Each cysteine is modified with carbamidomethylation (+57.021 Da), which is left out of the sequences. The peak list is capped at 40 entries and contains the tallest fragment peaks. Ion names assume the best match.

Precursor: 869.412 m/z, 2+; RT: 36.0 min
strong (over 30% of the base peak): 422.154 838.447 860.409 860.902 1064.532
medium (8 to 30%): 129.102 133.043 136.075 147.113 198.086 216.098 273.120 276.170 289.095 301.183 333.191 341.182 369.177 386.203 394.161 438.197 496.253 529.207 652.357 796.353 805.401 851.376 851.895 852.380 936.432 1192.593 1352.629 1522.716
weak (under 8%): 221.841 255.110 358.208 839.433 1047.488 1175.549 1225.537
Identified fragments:
147.11  y1 +K
333.19  y2 +W
496.25  y3 +Y
652.36  y4 +R
838.45  y5 +W
1064.53  y7 +PE
1192.59  y8 +Q
1352.63  y9 +C
1522.72  y11 +GL
216.10  b2 +QS
273.12  b3 +G
386.20  b4 +L
796.35  b12++
129.10  y1-H2O
1047.49  y7-NH3
1175.55  y8-NH3
198.09  b2-H2O
255.11  b3-H2O
369.18  b4-NH3
529.21  b5-NH3
1225.54  b10-NH3
358.21  a4
860.41  precursor-H2O++
860.90  precursor-NH3++
289.10  internal CQ
133.04  imm C(cam)
136.08  imm Y
Proposed sequence: QSGLCQPEWRYWK
Probability correct: 0.99
Monoisotopic mass: 1736.8093 Da
Intensity explained: 76%
Cleavages seen: 10 of 12
Measured neutral mass: 1736.809 Da
Order taken from the database: Q1-S2, P7-E8

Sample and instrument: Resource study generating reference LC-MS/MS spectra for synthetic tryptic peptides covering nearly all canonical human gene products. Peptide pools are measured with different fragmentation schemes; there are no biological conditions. Experimental condition: run type: standard. Fragmentation mode: HCD. These are synthetic peptides, not a digest.